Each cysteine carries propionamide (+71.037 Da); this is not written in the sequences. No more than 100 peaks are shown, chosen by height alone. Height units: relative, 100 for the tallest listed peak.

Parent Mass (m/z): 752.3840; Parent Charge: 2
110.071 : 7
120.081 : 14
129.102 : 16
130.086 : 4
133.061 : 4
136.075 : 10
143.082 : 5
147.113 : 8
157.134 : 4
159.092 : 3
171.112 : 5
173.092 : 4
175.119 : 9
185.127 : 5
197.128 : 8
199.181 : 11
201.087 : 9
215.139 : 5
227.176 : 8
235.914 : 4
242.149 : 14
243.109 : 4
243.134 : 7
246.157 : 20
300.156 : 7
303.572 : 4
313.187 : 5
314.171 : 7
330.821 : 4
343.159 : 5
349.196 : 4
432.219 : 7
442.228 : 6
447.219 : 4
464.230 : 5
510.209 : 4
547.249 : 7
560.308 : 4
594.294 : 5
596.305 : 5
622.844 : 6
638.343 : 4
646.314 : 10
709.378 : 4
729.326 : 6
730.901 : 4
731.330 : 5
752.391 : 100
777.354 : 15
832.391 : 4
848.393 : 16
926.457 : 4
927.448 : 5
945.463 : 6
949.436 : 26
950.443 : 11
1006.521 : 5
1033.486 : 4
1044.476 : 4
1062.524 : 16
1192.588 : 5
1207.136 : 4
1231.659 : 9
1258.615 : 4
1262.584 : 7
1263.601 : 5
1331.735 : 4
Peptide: AAVAELTAMVDADAR, 90%
Mods: none; Formula: C62H106N18O23S; Calculated monoisotopic mass: 1502.7399 Da; Matched intensity: 33%; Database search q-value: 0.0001; Precursor neutral mass: 1502.753 Da; Stretches of unproven order: A12-D13
Annotation:
m/z 143.082: b2
m/z 175.119: y1
m/z 242.149: b3
m/z 246.157: y2
m/z 300.156: int VAE
m/z 313.187: b4
m/z 314.171: int AEL
m/z 432.219: y4
m/z 442.228: b5
m/z 547.249: y5
m/z 638.343: b7-H2O
m/z 646.314: y6
m/z 709.378: b8-H2O
m/z 777.354: y7
m/z 848.393: y8
m/z 949.436: y9
m/z 950.443: y9 isotope
m/z 1062.524: y10

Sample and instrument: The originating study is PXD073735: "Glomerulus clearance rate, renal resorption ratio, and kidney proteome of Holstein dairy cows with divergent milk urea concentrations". Origin (species): Bos taurus. Recorded for this sample: strain: German Holstein; material: kidney cortex and medulla; medium: total mixed ration, 15% crude protein. The protein sample was treated with trypsin for digestion. Acquisition instrument: Q Exactive HF.